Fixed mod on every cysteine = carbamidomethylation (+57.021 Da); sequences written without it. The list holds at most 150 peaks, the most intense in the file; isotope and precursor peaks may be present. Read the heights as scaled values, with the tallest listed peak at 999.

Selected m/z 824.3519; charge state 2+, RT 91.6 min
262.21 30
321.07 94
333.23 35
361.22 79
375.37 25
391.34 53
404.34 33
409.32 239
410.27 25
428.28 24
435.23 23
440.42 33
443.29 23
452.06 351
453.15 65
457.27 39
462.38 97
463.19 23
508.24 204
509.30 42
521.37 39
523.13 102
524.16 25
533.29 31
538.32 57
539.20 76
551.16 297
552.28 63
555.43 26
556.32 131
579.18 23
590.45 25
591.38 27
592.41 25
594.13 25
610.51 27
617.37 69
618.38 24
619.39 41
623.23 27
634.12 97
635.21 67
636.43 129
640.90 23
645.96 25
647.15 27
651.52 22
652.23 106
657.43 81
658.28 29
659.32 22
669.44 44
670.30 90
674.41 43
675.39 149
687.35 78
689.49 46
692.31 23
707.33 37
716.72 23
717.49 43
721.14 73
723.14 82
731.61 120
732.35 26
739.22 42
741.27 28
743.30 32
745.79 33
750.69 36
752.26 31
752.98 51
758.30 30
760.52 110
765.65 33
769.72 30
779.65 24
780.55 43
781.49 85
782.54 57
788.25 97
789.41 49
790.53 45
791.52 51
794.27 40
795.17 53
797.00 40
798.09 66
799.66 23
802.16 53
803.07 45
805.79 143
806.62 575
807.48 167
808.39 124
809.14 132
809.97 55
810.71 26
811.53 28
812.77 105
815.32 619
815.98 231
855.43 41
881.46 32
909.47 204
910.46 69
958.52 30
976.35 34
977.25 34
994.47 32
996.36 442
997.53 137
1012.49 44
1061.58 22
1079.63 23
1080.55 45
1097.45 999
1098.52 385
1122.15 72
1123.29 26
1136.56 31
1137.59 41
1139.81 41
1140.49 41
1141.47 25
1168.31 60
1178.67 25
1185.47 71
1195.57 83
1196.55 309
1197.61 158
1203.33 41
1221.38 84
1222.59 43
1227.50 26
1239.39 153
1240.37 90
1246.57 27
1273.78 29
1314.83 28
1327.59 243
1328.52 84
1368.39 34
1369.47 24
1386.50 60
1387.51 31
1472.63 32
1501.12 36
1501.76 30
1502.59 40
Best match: CCMVTSSWQVFDK
Confidence in the match: confident
Modifications: only the fixed ones | Precursor error: +0.1 ppm | Share of listed intensity explained: 49% | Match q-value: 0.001 | Organism: Saccharomyces cerevisiae | Measured neutral mass: 1646.689 Da
Marked peaks: 262.21 = y2; 409.32 = y3; 508.24 = y4; 636.43 = y5; 909.47 = y7; 996.36 = y8; 1097.45 = y9; 1196.55 = y10; 1327.59 = y11; 321.07 = b2; 452.06 = b3; 551.16 = b4; 652.23 = b5; 739.22 = b6; 1140.49 = b9; 1239.39 = b10; 1386.50 = b11; 634.12 = b5-H2O; 1221.38 = b10-H2O; 523.13 = a4; 815.32 = precursor-H2O++; 410.27 = y3 isotope; 453.15 = b3 isotope; 509.30 = y4 isotope; 552.28 = b4 isotope; 910.46 = y7 isotope; 997.53 = y8 isotope; 1098.52 = y9 isotope; 1141.47 = b9 isotope; 1197.61 = y10 isotope; 1240.37 = b10 isotope; 1328.52 = y11 isotope; 1387.51 = b11 isotope

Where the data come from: The specimen is from Saccharomyces cerevisiae. The study seeks yeast proteins whose older copies are preferentially retained by mother cells at division, which may contribute to replicative aging. Virgin G1 cells were grown through one synchronized cycle while newly synthesized proteins were labelled with stable-isotope amino acids; mother and daughter cells were then separated and their proteomes analysed in three datasets, each fractionated. Sample conditions: run type: fraction series; material: daughter cells; time: one synchronized cell cycle from virgin G1 cells; fraction: 8. The proteins had been digested by trypsin. Data were collected on LTQ Orbitrap. The fragment scans are low resolution (about ±0.5 m/z).